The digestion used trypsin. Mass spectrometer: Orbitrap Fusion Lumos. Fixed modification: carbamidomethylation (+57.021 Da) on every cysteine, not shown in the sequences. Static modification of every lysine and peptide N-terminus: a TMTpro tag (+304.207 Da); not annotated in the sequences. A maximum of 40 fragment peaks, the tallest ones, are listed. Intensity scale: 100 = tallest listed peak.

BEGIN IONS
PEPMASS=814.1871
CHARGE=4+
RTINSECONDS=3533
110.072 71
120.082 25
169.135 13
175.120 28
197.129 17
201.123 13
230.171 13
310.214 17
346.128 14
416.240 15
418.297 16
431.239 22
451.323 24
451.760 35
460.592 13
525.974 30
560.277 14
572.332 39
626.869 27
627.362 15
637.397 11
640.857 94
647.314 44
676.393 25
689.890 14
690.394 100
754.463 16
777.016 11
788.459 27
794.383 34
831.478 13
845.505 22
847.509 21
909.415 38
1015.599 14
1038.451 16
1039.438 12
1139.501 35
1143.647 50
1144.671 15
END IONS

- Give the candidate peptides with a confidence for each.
  LHFEALQHVPVLVLDVTEDFSENAAR - very strong, 99%

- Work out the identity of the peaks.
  [(110.072, "H immonium"), (120.082, "F immonium"), (169.135, "int(VP-CO)"), (175.120, "y1"), (197.129, "int(VP)"), (201.123, "int(VT)"), (310.214, "int(PVL)"), (346.128, "int(TED)"), (416.240, "b4++"), (418.297, "b1"), (431.239, "y4"), (451.760, "b5++"), (460.592, "b9+++"), (525.974, "b11+++"), (560.277, "y5"), (572.332, "b7++"), (637.397, "int(PVLVLD)"), (640.857, "b8++"), (647.314, "y6"), (690.394, "b9++"), (788.459, "b11++"), (794.383, "y7"), (831.478, "b4"), (909.415, "y8"), (1015.599, "b6"), (1038.451, "y9"), (1139.501, "y10"), (1143.647, "b7")]

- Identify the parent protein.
  Deoxyguanosine kinase, mitochondrial (Dguok, Q9QX60), residues 237 to 262.